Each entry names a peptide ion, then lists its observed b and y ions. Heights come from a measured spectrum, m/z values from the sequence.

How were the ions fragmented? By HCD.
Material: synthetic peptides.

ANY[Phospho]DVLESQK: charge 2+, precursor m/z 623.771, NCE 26
147.113	17 "y1"
186.087	46 "b2"
275.171	9 "y2"
362.203	66 "y3"
429.117	36 "b3"
491.246	72 "y4"
531.231	1 "y8++"
544.144	38 "b4"
588.253	62 "y9++"
604.330	100 "y5"
643.212	35 "b5"
703.398	30 "y6"
756.296	14 "b6"
818.425	54 "y7"
885.339	12 "b7"
972.371	3 "b8"
1061.455	95 "y8"
1175.498	3 "y9"

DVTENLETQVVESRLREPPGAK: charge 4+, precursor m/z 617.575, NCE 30
147.113	24 "y1"
215.103	35 "b2"
316.150	9 "b3"
469.277	7 "y5"
555.823	6 "y10++"
556.313	13 "y15+++"
598.320	7 "y6"
599.327	19 "y16+++"
620.344	4 "y11++"
637.022	17 "y17+++"
669.878	11 "y12++"
675.036	44 "y18+++"
718.050	33 "y19+++"
719.412	11 "y13++"
751.733	100 "y20+++"
783.442	15 "y14++"
833.965	30 "y15++"
898.487	39 "y16++"
955.029	15 "y17++"
1012.050	35 "y18++"

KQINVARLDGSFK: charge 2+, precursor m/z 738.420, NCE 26
147.113	20 "y1"
257.161	7 "b2"
294.181	16 "y2"
370.245	14 "b3"
381.213	4 "y3"
438.235	56 "y4"
519.806	3 "b9++"
548.317	2 "b10++"
553.262	6 "y5"
583.356	8 "b5"
591.833	14 "b11++"
610.343	10 "y11++"
654.393	2 "b6"
665.367	38 "b12++"
666.346	9 "y6"
674.373	100 "y12++"
810.494	4 "b7"
822.447	7 "y7"
893.484	16 "y8"
923.578	5 "b8"
992.552	7 "y9"
1038.605	44 "b9"
1095.627	4 "b10"
1106.595	26 "y10"
1182.659	8 "b11"
1219.679	33 "y11"
1329.727	9 "b12"
1347.738	14 "y12"

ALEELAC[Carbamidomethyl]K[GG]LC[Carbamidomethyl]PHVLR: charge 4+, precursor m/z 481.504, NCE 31
175.119	17 "y1"
185.128	50 "b2"
262.669	11 "y4++"
288.203	23 "y2"
311.195	27 "y5++"
314.171	6 "b3"
379.550	2 "y8+++"
387.271	18 "y3"
391.211	27 "y6++"
432.894	26 "y9+++"
443.214	9 "b4"
447.753	18 "y7++"
456.573	33 "y10+++"
494.267	31 "y11+++"
524.330	11 "y4"
537.282	7 "y12+++"
556.298	5 "b5"
568.821	51 "y8++"
580.296	7 "y13+++"
617.990	2 "y14+++"
621.383	100 "y5"
627.335	9 "b6"
648.837	85 "y9++"
684.355	92 "y10++"
740.897	39 "y11++"
781.414	43 "y6"
805.419	14 "y12++"
869.940	4 "y13++"
894.498	29 "y7"
1136.636	5 "y8"
1296.666	2 "y9"

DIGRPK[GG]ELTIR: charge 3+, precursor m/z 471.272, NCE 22
229.118	6 "b2"
389.251	1 "y3"
442.241	2 "b4"
485.788	4 "y7++"
502.335	2 "y4"
563.838	2 "y8++"
592.349	100 "y9++"
631.377	1 "y5"

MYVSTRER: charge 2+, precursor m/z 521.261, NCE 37
175.119	71 "y1"
281.159	4 "y4++"
295.111	100 "b2"
304.162	14 "y2"
324.675	11 "y5++"
374.209	27 "y6++"
394.180	10 "b3"
455.741	51 "y7++"
460.263	4 "y3"
561.310	8 "y4"
648.342	40 "y5"
738.360	14 "b6"
747.411	40 "y6"
867.403	17 "b7"
910.474	15 "y7"

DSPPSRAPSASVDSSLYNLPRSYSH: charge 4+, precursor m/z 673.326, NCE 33
156.077	100 "y1"
203.066	24 "b2"
243.109	24 "y2"
373.683	12 "y6++"
406.172	2 "y3"
417.216	25 "y10+++"
430.225	8 "y7++"
475.237	2 "y12+++"
483.736	3 "b10++"
487.246	9 "y8++"
493.204	4 "y4"
527.252	3 "b11++"
568.778	34 "y9++"
576.786	9 "b12++"
625.320	20 "y10++"
640.305	2 "b6"
649.305	4 "y5"
668.836	19 "y11++"
711.342	4 "b7"
712.352	24 "y12++"
736.366	8 "y20+++"
746.358	79 "y6"
765.377	8 "y21+++"
769.865	35 "y13++"
797.728	51 "y22+++"
819.400	6 "y14++"
830.079	12 "y23+++"
859.442	16 "y7"
862.916	4 "y15++"
895.427	2 "b9"
966.464	3 "b10"
973.485	30 "y8"
1053.496	5 "b11"
1136.548	24 "y9"
1152.564	2 "b12"
1249.632	4 "y10"

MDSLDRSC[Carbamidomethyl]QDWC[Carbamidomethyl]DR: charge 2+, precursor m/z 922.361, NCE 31
175.119	24 "y1"
247.075	2 "b2"
290.146	2 "y2"
334.107	3 "b3"
450.177	3 "y3"
562.218	1 "b5"
636.256	48 "y4"
641.756	35 "y9++"
699.270	1 "y10++"
718.319	3 "b6"
751.283	3 "y5"
755.812	2 "y11++"
799.328	100 "y12++"
879.341	2 "y6"
965.382	1 "b8"
1039.372	3 "y7"
1093.440	2 "b9"
1126.404	9 "y8"
1208.467	40 "b10"
1394.546	3 "b11"
1669.604	13 "b13"

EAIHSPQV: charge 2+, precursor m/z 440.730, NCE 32
118.086	100 "y1"
201.087	36 "b2"
226.119	32 "b4++"
246.145	12 "y2"
430.230	12 "y4"
451.230	44 "b4"
538.262	84 "b5"
567.289	8 "y5"
635.315	48 "b6"
680.373	8 "y6"
763.373	36 "b7"

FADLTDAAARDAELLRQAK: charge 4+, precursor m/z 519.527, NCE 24
219.113	15 "b2"
334.140	6 "b3"
364.742	1 "y6++"
447.224	1 "b4"
464.782	2 "y8++"
471.604	4 "y13+++"
509.946	3 "y14+++"
543.629	18 "y15+++"
581.323	15 "y16+++"
619.666	100 "y17+++"
643.345	34 "y18+++"
706.902	2 "y13++"
764.416	3 "y14++"
814.939	5 "y15++"

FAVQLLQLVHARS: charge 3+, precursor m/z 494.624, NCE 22
219.113	53 "b2"
235.627	2 "y4++"
285.161	1 "y5++"
318.181	12 "b3"
333.188	3 "y3"
341.703	2 "y6++"
405.733	6 "y7++"
446.240	5 "b4"
462.275	24 "y8++"
470.247	8 "y4"
518.817	40 "y9++"
559.324	4 "b5"
569.315	5 "y5"
575.343	1 "b10++"
582.846	64 "y10++"
632.380	100 "y11++"
667.899	28 "y12++"
672.408	1 "b6"
682.399	3 "y6"
810.458	3 "y7"
923.542	1 "y8"
1036.626	1 "y9"